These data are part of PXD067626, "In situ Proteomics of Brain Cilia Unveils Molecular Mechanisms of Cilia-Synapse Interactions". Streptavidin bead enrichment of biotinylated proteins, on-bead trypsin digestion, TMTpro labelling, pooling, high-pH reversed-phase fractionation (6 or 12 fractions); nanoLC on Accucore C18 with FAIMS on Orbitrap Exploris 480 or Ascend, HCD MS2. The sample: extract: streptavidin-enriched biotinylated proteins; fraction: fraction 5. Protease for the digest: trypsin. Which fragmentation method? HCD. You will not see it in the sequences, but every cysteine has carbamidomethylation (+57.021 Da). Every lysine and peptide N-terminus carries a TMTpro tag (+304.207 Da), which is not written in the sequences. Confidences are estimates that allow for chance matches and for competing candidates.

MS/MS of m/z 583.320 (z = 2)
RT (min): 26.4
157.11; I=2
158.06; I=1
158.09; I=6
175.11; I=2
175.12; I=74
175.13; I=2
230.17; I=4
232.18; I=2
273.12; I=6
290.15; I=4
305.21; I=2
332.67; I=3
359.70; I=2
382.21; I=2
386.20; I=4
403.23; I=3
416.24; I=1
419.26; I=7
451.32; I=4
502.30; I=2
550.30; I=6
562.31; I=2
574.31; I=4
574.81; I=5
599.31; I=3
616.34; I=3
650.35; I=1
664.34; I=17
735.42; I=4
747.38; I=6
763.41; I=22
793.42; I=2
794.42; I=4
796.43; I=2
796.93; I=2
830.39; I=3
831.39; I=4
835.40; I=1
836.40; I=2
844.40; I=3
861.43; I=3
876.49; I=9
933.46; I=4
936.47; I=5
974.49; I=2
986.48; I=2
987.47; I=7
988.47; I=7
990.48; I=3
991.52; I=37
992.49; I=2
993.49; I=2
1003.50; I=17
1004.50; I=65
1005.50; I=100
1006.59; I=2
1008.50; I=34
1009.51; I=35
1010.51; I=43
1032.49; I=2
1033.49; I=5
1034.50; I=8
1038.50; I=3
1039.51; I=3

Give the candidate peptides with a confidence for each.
{"NMNVIDR": 0.99}

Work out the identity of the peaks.
y1 175.12 | y2 290.15 | y3 403.23 | y4 502.30 | y5 616.34 | y6 747.38 | b1 419.26 | b2 550.30 | b3 664.34 | b4 763.41 | b5 876.49 | b6 991.52 | y1-H2O 157.11 | y1-NH3 158.09 | y2-NH3 273.12 | y3-NH3 386.20 | y5-NH3 599.31 | b6-NH3 974.49 | a4 735.42 | precursor-H2O(2+) 574.31 | precursor-NH3(2+) 574.81 | cleaved tag 305.21

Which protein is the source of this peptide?
Puromycin-sensitive aminopeptidase (Npepps, Q11011), residues 216 to 222.

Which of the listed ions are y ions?
y1, y2, y3, y4, y5 and y6.

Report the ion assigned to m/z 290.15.
mz=290.15; ion=y2; description=the last 2 residues (DR), charge 1+